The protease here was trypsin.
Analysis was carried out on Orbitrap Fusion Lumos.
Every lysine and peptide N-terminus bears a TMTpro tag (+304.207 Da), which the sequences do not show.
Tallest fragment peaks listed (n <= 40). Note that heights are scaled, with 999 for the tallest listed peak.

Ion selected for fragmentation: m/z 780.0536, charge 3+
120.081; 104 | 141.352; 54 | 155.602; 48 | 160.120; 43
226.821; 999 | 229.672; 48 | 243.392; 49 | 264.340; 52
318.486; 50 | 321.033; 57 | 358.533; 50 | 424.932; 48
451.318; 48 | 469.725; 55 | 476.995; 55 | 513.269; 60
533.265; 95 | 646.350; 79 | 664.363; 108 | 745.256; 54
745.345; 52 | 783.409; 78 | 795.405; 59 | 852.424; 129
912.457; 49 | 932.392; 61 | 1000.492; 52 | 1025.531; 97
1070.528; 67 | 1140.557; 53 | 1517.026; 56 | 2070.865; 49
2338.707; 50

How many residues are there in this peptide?
Number of residues: 18.

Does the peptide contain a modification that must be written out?
Nope.

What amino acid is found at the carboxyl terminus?
Arginine, symbol R.

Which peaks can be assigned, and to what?
120.081 is immonium F, 513.269 is y9^2+, 533.265 is y5, 646.350 is y6, 664.363 is b3, 783.409 is y7, 795.405 is b4, 852.424 is b5, 912.457 is y8, 1025.531 is y9, 1070.528 is b7, 1140.557 is y10

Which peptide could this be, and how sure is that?
MLDMGFAQDIEHIAGETR (almost certain, 99%)

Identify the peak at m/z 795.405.
The peak at m/z 795.405 is assigned to b4, which represents the first 4 residues (MLDM), charge 1+.

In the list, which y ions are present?
y5, y6, y7, y8, y9 and y10.